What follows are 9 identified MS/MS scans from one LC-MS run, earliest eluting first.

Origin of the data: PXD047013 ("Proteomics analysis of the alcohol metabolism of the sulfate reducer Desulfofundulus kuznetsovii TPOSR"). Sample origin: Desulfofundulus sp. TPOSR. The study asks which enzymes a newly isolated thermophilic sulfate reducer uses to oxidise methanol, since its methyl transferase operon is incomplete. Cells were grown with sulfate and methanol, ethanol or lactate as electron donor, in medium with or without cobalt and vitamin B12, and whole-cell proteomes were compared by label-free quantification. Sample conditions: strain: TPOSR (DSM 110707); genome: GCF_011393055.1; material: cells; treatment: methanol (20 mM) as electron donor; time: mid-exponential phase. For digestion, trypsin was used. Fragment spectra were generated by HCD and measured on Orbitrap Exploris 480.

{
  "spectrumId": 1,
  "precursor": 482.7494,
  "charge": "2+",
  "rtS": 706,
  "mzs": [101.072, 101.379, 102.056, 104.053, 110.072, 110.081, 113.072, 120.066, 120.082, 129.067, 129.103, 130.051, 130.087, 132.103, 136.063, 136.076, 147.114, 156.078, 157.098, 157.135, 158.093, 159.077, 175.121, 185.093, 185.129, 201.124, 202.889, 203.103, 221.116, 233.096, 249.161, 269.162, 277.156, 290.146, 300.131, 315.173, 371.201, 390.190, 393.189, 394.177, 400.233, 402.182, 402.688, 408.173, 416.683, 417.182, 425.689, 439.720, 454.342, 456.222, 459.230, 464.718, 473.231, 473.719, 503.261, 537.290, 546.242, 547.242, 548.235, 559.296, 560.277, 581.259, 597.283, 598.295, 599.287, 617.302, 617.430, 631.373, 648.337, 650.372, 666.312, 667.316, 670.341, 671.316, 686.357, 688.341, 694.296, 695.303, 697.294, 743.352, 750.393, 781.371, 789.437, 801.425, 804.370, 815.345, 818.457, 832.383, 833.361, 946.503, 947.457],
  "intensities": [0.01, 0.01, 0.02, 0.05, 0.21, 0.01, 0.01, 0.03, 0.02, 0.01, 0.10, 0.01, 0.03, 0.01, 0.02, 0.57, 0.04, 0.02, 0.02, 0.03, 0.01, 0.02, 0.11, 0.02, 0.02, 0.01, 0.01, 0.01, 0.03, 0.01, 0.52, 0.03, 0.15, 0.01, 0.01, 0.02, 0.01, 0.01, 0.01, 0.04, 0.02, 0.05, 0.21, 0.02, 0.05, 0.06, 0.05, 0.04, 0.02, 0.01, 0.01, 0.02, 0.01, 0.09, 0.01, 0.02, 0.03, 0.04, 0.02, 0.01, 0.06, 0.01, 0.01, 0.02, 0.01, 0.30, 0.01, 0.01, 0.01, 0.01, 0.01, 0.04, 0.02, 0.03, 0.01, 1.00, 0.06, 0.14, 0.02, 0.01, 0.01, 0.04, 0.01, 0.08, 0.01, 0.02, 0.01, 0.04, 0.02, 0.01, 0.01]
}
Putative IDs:
- YLAGGNVDR, probability 99%
Ions assigned:
* 175.121 = y1 +R
* 290.146 = y2 +D
* 503.261 = y4 +NV
* 560.277 = y5 +G
* 617.302 = y6 +G
* 688.341 = y7 +A
* 801.425 = y8 +L
* 277.156 = b2 +YL
* 158.093 = y1-NH3
* 371.201 = y3-H2O
* 599.287 = y6-H2O
* 671.316 = y7-NH3
* 249.161 = a2
* 101.072 = int. AG-CO
* 129.067 = int. AG
* 157.135 = int. LA-CO
* 185.129 = int. LA
* 300.131 = int. AGGN
* 136.076 = Y immonium

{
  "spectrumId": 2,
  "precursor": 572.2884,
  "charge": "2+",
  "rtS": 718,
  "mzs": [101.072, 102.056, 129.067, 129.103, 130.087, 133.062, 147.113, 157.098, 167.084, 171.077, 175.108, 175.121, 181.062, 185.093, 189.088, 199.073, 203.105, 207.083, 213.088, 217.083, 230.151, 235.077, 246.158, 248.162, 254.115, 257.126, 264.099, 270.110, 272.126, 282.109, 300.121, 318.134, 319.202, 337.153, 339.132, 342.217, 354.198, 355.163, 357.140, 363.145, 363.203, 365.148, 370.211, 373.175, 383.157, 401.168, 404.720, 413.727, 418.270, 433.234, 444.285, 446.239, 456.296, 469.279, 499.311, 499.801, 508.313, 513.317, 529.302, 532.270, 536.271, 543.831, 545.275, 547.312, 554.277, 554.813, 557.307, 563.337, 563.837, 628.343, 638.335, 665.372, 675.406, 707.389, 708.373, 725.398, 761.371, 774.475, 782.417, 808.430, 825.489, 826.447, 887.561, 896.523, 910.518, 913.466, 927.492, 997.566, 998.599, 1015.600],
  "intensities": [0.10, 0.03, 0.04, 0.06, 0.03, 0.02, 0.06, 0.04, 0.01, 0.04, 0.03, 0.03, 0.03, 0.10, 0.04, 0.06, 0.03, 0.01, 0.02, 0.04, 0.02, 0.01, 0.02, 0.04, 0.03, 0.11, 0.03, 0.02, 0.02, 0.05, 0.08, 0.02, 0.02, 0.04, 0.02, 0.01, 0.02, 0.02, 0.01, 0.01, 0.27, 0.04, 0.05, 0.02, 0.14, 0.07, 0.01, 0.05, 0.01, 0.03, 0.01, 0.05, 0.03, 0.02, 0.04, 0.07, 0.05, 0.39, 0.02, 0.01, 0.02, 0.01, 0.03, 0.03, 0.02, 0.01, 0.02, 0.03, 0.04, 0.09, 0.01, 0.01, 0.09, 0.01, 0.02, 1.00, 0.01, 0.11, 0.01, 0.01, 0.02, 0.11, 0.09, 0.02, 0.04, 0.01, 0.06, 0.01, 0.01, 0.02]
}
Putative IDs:
- ESTTPDGPIAR, probability 99%
Ions assigned:
* 175.121 = y1 +R
* 246.158 = y2 +A
* 456.296 = y4 +PI
* 513.317 = y5 +G
* 628.343 = y6 +D
* 725.398 = y7 +P
* 363.203 = y7 2+
* 826.447 = y8 +T
* 413.727 = y8 2+
* 927.492 = y9 +T
* 217.083 = b2 +ES
* 318.134 = b3 +T
* 342.217 = y3-NH3
* 707.389 = y7-H2O
* 708.373 = y7-NH3
* 354.198 = y7-H2O 2+
* 808.430 = y8-H2O
* 404.720 = y8-H2O 2+
* 199.073 = b2-H2O
* 300.121 = b3-H2O
* 401.168 = b4-H2O
* 102.056 = a1
* 189.088 = a2
* 175.108 = int. TT-CO
* 185.093 = int. PD-CO
* 203.105 = int. TT
* 213.088 = int. PD
* 270.110 = int. PDG

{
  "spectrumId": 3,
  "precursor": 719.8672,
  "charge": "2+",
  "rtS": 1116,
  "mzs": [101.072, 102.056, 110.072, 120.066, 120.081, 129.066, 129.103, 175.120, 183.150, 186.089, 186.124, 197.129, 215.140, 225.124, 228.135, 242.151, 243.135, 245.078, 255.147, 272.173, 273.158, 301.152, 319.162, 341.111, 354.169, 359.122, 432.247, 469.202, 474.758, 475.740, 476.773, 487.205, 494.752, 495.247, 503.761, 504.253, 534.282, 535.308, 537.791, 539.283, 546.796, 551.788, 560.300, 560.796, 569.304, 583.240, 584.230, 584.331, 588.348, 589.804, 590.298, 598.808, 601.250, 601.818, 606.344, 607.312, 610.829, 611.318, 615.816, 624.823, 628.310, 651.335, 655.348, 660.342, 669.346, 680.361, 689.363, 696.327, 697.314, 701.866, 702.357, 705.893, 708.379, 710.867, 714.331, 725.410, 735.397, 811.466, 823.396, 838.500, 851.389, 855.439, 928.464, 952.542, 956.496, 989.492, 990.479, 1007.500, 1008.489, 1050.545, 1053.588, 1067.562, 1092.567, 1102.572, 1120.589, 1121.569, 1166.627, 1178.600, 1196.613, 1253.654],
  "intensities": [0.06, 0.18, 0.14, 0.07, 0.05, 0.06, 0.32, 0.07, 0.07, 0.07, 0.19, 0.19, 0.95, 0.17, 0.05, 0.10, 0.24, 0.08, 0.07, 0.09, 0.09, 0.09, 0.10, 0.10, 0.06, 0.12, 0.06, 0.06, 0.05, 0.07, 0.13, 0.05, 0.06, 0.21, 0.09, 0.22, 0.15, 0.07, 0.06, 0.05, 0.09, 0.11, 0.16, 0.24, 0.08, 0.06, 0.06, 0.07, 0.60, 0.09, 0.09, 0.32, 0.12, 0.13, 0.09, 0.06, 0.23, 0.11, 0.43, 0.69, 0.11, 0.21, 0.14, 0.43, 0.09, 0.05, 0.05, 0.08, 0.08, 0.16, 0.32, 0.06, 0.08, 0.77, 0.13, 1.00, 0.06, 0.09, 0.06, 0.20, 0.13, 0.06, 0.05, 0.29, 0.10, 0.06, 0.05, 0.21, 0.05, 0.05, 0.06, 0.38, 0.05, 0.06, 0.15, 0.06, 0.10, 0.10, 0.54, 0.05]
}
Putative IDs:
- EIEDNIHRLQAT, probability 90%
Ions assigned:
* 120.066 = y1 +T
* 319.162 = y3 +QA
* 432.247 = y4 +L
* 588.348 = y5 +R
* 725.410 = y6 +H
* 838.500 = y7 +I
* 952.542 = y8 +N
* 476.773 = y8 2+
* 1067.562 = y9 +D
* 534.282 = y9 2+
* 1196.613 = y10 +E
* 598.808 = y10 2+
* 655.348 = y11 2+ +I
* 243.135 = b2 +EI
* 487.205 = b4 +ED
* 601.250 = b5 +N
* 714.331 = b6 +I
* 851.389 = b7 +H
* 1007.500 = b8 +R
* 504.253 = b8 2+
* 1120.589 = b9 +L
* 560.796 = b9 2+
* 624.823 = b10 2+ +Q
* 660.342 = b11 2+ +A
* 301.152 = y3-H2O
* 708.379 = y6-NH3
* 1050.545 = y9-NH3
* 1178.600 = y10-H2O
* 589.804 = y10-H2O 2+
* 590.298 = y10-NH3 2+
* 225.124 = b2-H2O
* 354.169 = b3-H2O
* 469.202 = b4-H2O
* 583.240 = b5-H2O
* 584.230 = b5-NH3
* 696.327 = b6-H2O
* 697.314 = b6-NH3
* 989.492 = b8-H2O
* 990.479 = b8-NH3
* 495.247 = b8-H2O 2+
* 1102.572 = b9-H2O
* 551.788 = b9-H2O 2+
* 615.816 = b10-H2O 2+
* 651.335 = b11-H2O 2+
* 102.056 = a1
* 215.140 = a2
* 823.396 = a7
* 710.867 = prec-H2O 2+
* 228.135 = int. NI
* 242.151 = int. LQ
* 245.078 = int. ED
* 341.111 = int. EDN-H2O
* 359.122 = int. EDN
* 101.072 = Q immonium
* 110.072 = H immonium

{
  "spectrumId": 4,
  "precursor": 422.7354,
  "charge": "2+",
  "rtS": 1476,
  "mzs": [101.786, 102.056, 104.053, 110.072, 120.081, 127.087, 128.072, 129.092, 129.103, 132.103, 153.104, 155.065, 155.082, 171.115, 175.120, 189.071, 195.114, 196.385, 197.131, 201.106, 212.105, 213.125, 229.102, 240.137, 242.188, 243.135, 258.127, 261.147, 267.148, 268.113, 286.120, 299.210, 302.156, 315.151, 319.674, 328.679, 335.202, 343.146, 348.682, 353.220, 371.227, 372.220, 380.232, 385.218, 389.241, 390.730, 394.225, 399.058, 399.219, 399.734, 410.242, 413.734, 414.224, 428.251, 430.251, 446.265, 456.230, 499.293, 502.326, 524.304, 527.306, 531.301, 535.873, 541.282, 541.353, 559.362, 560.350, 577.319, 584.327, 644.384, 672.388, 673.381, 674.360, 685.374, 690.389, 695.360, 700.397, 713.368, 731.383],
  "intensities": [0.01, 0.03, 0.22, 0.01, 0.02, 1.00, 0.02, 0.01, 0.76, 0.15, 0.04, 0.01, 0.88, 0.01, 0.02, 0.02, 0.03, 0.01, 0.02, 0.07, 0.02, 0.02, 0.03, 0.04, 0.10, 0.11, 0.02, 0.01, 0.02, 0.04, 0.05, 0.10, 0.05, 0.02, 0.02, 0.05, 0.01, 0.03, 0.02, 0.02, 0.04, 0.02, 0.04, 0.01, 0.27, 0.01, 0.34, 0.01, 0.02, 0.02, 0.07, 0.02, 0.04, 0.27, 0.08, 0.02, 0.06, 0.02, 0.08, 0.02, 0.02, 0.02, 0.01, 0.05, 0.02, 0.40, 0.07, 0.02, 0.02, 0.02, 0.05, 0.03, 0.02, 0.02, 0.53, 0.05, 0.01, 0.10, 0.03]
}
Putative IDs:
- GPMGLKEL, probability 99%
Ions assigned:
* 132.103 = y1 +L
* 261.147 = y2 +E
* 389.241 = y3 +K
* 502.326 = y4 +L
* 690.389 = y6 +MG
* 394.225 = y7 2+ +P
* 155.082 = b2 +GP
* 286.120 = b3 +M
* 343.146 = b4 +G
* 456.230 = b5 +L
* 584.327 = b6 +K
* 713.368 = b7 +E
* 243.135 = y2-H2O
* 371.227 = y3-H2O
* 385.218 = y7-H2O 2+
* 268.113 = b3-H2O
* 695.360 = b7-H2O
* 127.087 = a2
* 258.127 = a3
* 315.151 = a4
* 685.374 = a7
* 413.734 = prec-H2O 2+
* 414.224 = prec-NH3 2+
* 171.115 = int. GL
* 189.071 = int. MG
* 201.106 = int. PM-CO
* 229.102 = int. PM
* 242.188 = int. LK
* 299.210 = int. GLK
* 302.156 = int. MGL
* 428.251 = int. GLKE
* 430.251 = int. MGLK
* 527.306 = int. PMGLK
* 102.056 = E immonium
* 104.053 = M immonium

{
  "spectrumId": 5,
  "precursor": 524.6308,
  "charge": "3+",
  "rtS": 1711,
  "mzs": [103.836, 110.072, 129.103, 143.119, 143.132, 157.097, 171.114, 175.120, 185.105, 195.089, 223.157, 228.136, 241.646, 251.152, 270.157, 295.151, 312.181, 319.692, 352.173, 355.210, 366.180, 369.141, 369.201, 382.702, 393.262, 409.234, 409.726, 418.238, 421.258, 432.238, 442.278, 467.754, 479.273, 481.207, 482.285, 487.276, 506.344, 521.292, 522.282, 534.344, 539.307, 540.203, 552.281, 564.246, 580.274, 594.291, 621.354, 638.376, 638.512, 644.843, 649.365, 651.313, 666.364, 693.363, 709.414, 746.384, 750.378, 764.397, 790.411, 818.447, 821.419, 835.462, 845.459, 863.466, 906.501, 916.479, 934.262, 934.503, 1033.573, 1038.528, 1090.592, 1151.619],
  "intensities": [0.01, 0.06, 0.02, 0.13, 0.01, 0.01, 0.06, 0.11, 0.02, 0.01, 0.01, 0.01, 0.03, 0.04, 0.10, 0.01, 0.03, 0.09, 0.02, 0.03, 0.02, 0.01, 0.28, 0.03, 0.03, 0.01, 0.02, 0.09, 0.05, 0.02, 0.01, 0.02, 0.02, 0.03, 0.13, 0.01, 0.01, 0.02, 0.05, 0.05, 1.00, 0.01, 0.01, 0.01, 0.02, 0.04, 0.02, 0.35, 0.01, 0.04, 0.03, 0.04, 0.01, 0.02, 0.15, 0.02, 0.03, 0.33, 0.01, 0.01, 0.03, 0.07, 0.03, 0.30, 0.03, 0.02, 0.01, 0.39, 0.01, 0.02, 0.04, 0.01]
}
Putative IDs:
- GLLHLDDVAVGLGHR, probability 99%
Ions assigned:
* 175.120 = y1 +R
* 312.181 = y2 +H
* 369.201 = y3 +G
* 185.105 = y3 2+
* 482.285 = y4 +L
* 241.646 = y4 2+
* 539.307 = y5 +G
* 270.157 = y5 2+
* 638.376 = y6 +V
* 319.692 = y6 2+
* 709.414 = y7 +A
* 355.210 = y7 2+
* 1038.528 = y10 +DDV
* 1151.619 = y11 +L
* 644.843 = y12 2+ +H
* 171.114 = b2 +GL
* 421.258 = b4 +LH
* 534.344 = b5 +L
* 649.365 = b6 +D
* 764.397 = b7 +D
* 382.702 = b7 2+
* 863.466 = b8 +V
* 432.238 = b8 2+
* 934.503 = b9 +A
* 467.754 = b9 2+
* 1033.573 = b10 +V
* 1090.592 = b11 +G
* 295.151 = y2-NH3
* 352.173 = y3-NH3
* 522.282 = y5-NH3
* 621.354 = y6-NH3
* 746.384 = b7-H2O
* 845.459 = b8-H2O
* 143.119 = a2
* 393.262 = a4
* 506.344 = a5
* 129.103 = int. VG-CO
* 157.097 = int. VG
* 195.089 = int. GH
* 223.157 = int. LH-CO
* 228.136 = int. AVG
* 251.152 = int. LH
* 366.180 = int. HLD
* 481.207 = int. HLDD
* 110.072 = H immonium

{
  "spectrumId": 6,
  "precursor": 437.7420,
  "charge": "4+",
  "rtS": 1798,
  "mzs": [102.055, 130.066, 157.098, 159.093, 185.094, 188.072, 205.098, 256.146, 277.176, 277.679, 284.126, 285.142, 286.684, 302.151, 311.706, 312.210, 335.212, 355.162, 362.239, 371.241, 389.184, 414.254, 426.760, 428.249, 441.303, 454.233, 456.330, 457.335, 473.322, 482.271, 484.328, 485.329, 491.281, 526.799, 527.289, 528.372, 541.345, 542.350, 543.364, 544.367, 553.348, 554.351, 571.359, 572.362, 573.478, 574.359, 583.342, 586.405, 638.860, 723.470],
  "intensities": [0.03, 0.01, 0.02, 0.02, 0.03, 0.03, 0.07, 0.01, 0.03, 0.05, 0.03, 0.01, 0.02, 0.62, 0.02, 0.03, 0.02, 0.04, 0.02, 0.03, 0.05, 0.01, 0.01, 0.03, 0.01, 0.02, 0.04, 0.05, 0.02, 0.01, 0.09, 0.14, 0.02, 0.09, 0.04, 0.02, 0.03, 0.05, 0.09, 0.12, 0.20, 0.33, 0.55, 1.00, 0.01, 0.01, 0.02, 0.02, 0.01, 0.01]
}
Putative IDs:
- PADAVEIAEEHLLKGR, probability 90%
Ions assigned:
* 473.322 = y4
* 586.405 = y5 +L
* 723.470 = y6 +H
* 362.239 = y6 2+
* 426.760 = y7 2+ +E
* 491.281 = y8 2+ +E
* 526.799 = y9 2+ +A
* 583.342 = y10 2+ +I
* 527.289 = y14 3+
* 284.126 = b3 +PAD
* 355.162 = b4 +A
* 454.233 = b5 +V
* 482.271 = y8-H2O 2+
* 638.860 = y11-H2O 2+
* 102.055 = E immonium

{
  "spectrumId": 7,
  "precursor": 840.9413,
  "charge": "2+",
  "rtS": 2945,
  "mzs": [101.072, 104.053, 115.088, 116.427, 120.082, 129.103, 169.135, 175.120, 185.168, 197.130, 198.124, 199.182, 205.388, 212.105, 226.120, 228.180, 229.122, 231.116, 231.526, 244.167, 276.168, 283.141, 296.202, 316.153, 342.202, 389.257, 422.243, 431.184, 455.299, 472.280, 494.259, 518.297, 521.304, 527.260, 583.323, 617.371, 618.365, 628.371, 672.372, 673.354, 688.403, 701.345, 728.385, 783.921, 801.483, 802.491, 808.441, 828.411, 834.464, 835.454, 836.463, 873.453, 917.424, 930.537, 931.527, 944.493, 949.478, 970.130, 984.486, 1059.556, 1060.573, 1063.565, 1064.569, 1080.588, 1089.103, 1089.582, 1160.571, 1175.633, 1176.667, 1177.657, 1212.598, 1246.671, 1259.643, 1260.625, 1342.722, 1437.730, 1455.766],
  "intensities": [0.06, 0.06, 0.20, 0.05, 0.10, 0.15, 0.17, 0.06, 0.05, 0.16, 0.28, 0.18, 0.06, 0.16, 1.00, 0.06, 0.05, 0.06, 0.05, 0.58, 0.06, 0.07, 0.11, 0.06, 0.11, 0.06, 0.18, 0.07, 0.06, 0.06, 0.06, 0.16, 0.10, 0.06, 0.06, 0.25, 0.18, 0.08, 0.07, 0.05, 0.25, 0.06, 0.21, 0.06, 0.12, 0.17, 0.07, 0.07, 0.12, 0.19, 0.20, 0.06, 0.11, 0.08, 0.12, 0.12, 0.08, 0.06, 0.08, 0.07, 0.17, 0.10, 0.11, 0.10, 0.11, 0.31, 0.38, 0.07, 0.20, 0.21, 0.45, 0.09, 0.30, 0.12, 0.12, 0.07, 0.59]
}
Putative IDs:
- PQPVVSEANMGVLDPK, probability 99%
Ions assigned:
* 244.167 = y2 +PK
* 472.280 = y4 +LD
* 628.371 = y6 +GV
* 873.453 = y8 +NM
* 944.493 = y9 +A
* 1160.571 = y11 +SE
* 1259.643 = y12 +V
* 1455.766 = y14 +PV
* 728.385 = y14 2+
* 226.120 = b2 +PQ
* 422.243 = b4 +PV
* 129.103 = y1-H2O
* 198.124 = a2
* 316.153 = int. VSE
* 101.072 = Q immonium
* 104.053 = M immonium

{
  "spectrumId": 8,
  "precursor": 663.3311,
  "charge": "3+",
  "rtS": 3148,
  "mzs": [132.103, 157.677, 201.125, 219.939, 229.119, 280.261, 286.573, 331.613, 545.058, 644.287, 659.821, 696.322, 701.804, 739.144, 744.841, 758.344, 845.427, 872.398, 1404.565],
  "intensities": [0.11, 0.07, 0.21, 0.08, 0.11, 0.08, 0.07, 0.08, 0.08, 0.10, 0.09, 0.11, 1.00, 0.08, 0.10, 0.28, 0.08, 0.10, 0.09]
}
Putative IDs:
- MVRHGDMMSIEDIIDIL, probability 90%
Ions assigned:
* 132.103 = y1 +L
* 696.322 = b6
* 644.287 = b11 2+
* 701.804 = b12 2+ +D
* 758.344 = b13 2+ +I
* 872.398 = b15 2+ +ID
* 201.125 = int. SI
* 229.119 = int. DI

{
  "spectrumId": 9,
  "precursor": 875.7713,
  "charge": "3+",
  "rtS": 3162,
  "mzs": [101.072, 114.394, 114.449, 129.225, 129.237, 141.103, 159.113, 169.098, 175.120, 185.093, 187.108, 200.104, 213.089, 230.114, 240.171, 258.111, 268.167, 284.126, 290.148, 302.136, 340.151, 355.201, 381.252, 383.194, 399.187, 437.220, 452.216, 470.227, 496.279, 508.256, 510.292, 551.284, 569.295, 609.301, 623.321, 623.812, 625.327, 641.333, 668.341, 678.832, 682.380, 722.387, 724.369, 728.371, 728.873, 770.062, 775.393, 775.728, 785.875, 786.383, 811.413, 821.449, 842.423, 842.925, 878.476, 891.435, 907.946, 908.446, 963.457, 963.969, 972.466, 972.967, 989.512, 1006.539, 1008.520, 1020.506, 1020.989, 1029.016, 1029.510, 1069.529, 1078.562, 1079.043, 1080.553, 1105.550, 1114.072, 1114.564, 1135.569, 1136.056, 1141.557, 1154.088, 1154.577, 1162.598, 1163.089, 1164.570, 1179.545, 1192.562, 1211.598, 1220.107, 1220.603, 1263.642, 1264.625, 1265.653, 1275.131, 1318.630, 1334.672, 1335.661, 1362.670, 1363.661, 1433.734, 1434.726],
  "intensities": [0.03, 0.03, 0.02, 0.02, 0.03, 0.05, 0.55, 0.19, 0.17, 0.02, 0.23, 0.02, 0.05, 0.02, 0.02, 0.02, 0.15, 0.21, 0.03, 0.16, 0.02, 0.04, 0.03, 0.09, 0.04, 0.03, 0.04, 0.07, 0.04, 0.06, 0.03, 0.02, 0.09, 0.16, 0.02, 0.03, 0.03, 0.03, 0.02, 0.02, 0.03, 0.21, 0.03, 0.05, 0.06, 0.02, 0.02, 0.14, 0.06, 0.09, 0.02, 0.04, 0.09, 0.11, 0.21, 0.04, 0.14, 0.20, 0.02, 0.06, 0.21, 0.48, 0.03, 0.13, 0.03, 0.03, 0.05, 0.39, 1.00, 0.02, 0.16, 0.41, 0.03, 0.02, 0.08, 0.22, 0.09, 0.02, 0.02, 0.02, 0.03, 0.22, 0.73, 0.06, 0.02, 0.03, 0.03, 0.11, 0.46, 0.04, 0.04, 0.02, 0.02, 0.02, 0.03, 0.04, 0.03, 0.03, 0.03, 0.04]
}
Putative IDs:
- SVDPAVLEMIDVAQEQGVITAFDR with a sodium ion in place of a proton (+21.982 Da) (unlocalised), probability 90%
Ions assigned:
* 175.120 = y1 +R
* 290.148 = y2 +D
* 437.220 = y3 +F
* 508.256 = y4 +A
* 609.301 = y5 +T
* 722.387 = y6 +I
* 821.449 = y7 +V
* 878.476 = y8 +G
* 1006.539 = y9 +Q
* 1135.569 = y10 +E
* 1263.642 = y11 +Q
* 1334.672 = y12 +A
* 1433.734 = y13 +V
* 785.875 = y14 2+ +D[Cation:Na]
* 842.423 = y15 2+ +I
* 907.946 = y16 2+ +M
* 972.466 = y17 2+ +E
* 1029.016 = y18 2+ +L
* 1114.072 = y20 2+ +AV
* 1162.598 = y21 2+ +P
* 775.393 = y21 3+
* 1220.107 = y22 2+ +D
* 187.108 = b2 +SV
* 302.136 = b3 +D
* 399.187 = b4 +P
* 470.227 = b5 +A
* 569.295 = b6 +V
* 682.380 = b7 +L
* 811.413 = b8 +E
* 1192.562 = b11 +MID[Cation:Na]
* 1362.670 = b13 +VA
* 989.512 = y9-NH3
* 623.321 = y11-H2O 2+
* 623.812 = y11-NH3 2+
* 963.457 = y17-H2O 2+
* 1020.506 = y18-NH3 2+
* 1069.529 = y19-H2O 2+
* 1105.550 = y20-NH3 2+
* 1154.088 = y21-NH3 2+
* 1211.598 = y22-NH3 2+
* 169.098 = b2-H2O
* 284.126 = b3-H2O
* 452.216 = b5-H2O
* 551.284 = b6-H2O
* 159.113 = a2
* 1164.570 = a11
* 185.093 = int. DP-CO
* 200.104 = int. AQ
* 213.089 = int. DP
* 230.114 = int. QE-CO
* 258.111 = int. QE
* 268.167 = int. PAV
* 381.252 = int. PAVL
* 383.194 = int. VDPA
* 510.292 = int. PAVLE
* 641.333 = int. PAVLEM
* 101.072 = Q immonium
* 786.383 = y14 2+ M+1
* 842.925 = y15 2+ M+1
* 908.446 = y16 2+ M+1
* 972.967 = y17 2+ M+1
* 1363.661 = b13 M+1
* 1434.726 = y13 M+1